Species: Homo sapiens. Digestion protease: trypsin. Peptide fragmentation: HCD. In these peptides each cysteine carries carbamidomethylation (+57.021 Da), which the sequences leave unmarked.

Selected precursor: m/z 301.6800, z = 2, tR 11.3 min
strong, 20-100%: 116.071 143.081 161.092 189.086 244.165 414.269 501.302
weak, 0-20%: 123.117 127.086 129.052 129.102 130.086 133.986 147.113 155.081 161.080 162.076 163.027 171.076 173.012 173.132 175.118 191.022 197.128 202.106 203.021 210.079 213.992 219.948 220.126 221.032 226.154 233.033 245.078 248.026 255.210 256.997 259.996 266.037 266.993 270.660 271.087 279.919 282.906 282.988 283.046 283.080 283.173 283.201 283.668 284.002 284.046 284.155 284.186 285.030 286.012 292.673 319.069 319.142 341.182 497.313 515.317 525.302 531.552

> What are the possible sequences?
STLGPK
How sure: very likely

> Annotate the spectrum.
internal GP-CO = 127.086 | y1-H2O = 129.102 | y1-NH3 = 130.086 | y1 = 147.113 | internal GP = 155.081 | a2 = 161.092 | b2-H2O = 171.076 | b2 = 189.086 | y2-H2O = 226.154 | y2 = 244.165 | y3-H2O = 283.173 | precursor-H2O++ = 292.673 | b4-H2O = 341.182 | y4 = 414.269 | y5 = 515.317